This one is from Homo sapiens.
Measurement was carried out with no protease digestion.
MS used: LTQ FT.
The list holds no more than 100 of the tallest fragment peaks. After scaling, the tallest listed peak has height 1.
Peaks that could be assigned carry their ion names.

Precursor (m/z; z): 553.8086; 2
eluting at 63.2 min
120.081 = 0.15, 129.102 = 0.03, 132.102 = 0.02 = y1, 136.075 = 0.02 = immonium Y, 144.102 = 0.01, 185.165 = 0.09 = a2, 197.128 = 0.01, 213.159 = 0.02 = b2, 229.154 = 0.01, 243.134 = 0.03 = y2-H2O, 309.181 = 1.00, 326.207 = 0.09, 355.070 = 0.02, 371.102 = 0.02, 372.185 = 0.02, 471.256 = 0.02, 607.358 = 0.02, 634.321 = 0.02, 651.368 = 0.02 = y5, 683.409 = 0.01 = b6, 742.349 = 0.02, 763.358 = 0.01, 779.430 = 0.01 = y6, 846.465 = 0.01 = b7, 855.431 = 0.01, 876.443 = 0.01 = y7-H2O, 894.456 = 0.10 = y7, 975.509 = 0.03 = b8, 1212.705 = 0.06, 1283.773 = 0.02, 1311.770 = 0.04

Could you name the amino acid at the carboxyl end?
L/I, that is, leucine or isoleucine.

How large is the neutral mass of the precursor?
Applying (m/z − 1.00728) × 2 yields 1105.603 Da.

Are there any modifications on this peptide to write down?
Nope.

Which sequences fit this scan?
VIDQKVYEI
Estimated confidence: almost certain

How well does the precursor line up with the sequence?
m/z calculated: 553.8082. Resulting error: +0.7 ppm.